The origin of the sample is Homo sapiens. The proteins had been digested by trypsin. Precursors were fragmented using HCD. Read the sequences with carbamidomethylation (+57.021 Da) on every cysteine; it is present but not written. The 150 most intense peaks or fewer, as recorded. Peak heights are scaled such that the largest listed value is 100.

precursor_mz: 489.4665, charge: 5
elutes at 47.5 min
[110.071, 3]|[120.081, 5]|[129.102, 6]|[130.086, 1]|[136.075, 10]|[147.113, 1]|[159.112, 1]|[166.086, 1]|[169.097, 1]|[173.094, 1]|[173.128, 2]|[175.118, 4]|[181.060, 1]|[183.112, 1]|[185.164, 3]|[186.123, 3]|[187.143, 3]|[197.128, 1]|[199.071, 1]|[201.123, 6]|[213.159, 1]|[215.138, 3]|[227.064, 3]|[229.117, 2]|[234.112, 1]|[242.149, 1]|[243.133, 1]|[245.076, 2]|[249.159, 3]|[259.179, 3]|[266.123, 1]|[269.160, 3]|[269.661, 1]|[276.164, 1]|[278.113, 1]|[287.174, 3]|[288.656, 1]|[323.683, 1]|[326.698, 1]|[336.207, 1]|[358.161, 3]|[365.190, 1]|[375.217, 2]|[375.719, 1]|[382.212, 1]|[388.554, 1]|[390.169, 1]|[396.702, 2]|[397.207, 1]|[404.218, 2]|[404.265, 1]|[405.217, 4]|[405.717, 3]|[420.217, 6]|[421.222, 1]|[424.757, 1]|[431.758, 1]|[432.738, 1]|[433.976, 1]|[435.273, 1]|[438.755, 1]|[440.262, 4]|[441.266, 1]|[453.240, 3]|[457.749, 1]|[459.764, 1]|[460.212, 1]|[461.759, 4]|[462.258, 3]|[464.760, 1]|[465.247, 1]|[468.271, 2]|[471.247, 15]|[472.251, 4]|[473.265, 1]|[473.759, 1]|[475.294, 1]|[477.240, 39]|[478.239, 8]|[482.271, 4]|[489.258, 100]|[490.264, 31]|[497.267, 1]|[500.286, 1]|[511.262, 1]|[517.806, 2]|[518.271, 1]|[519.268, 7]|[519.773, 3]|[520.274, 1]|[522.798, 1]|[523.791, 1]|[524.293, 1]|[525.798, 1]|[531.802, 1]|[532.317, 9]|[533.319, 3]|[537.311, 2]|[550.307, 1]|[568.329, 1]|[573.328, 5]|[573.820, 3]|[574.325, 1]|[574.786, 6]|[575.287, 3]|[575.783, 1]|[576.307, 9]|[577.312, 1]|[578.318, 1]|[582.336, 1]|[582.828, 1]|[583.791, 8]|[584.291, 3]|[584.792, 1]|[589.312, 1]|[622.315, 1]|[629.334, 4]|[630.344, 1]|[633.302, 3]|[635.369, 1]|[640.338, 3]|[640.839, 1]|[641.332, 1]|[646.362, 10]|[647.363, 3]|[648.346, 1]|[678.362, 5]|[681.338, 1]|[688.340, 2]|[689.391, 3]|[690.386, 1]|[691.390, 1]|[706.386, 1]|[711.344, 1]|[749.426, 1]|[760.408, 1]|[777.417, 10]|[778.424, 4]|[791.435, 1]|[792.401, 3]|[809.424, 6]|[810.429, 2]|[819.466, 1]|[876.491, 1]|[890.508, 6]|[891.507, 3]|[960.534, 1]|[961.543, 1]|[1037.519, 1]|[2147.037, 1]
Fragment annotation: 147.113: y1; 404.265: y3; 475.294: y4; 532.317: y5; 646.362: y6; 323.683: y6++; 809.424: y7; 405.217: y7++; 461.759: y8++; 1037.519: y9; 519.268: y9++; 583.791: y10++; 640.338: y11++; 186.123: b2; 635.369: b6; 382.212: b7++; 876.491: b8; 438.755: b8++; 482.271: b9++; 531.802: b10++; 582.336: b11++; 388.554: b11+++; 129.102: y1-H2O; 130.086: y1-NH3; 629.334: y6-NH3; 792.401: y7-NH3; 396.702: y7-NH3++; 453.240: y8-NH3++; 574.786: y10-H2O++; 169.097: b2-NH3; 473.265: b9-H2O++; 473.759: b9-NH3++; 522.798: b10-H2O++; 573.328: b11-H2O++; 573.820: b11-NH3++; 358.161: internal-LED; 365.190: internal-VHQ; 471.247: internal-LEDL; 110.071: imm H; 136.075: imm Y; 397.207: y7-NH3++ 13C; 405.717: y7++ 13C; 462.258: y8++ 13C; 472.251: internal-LEDL 13C; 519.773: y9++ 13C; 520.274: y9++ 13C2; 533.319: y5 13C; 574.325: b11-NH3++ 13C; 575.287: y10-H2O++ 13C; 584.291: y10++ 13C; 584.792: y10++ 13C2; 640.839: y11++ 13C; 647.363: y6 13C; 810.429: y7 13C
Putative IDs:
  GKNVVHQLSVTLEDLYNGATRK selected as M+1 [90%]
Mods: none
Chemical formula: C106H176N32O34
Calculated monoisotopic mass: 2441.3027 Da
Precursor neutral mass: 2442.296 Da (M+1 peak)